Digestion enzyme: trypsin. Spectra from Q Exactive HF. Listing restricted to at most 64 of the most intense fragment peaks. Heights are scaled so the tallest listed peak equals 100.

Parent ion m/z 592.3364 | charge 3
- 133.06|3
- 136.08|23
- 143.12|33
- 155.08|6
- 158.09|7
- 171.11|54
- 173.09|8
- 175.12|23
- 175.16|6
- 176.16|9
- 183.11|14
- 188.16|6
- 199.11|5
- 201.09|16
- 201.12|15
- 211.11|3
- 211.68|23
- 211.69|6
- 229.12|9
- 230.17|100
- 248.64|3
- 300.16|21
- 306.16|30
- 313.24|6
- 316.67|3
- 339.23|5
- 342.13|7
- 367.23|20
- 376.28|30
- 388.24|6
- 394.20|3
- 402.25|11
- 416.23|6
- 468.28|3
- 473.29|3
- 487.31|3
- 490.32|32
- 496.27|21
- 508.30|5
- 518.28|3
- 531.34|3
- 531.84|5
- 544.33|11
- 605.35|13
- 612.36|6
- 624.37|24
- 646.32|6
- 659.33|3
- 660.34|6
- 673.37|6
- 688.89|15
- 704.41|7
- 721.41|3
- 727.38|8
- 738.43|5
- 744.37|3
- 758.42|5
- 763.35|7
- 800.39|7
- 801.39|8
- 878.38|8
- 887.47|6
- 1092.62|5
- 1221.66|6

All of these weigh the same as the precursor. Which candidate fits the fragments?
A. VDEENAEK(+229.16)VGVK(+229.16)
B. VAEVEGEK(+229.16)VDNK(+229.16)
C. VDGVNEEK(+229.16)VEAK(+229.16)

Select B (VAEVEGEK(+229.16)VDNK(+229.16)).

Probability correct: 0.99
Peak labels: 376.28 (y1); 490.32 (y2); 605.35 (y3); 704.41 (y4); 531.34 (y5(2+)); 624.37 (y7(2+)); 688.89 (y8(2+)); 738.43 (y9(2+)); 171.11 (b2); 300.16 (b3); 473.29 (y2-17); 143.12 (a2); 544.33 (internal GEK(+229.16)); 673.37 (internal EGEK(+229.16)); 230.17 (intact tag)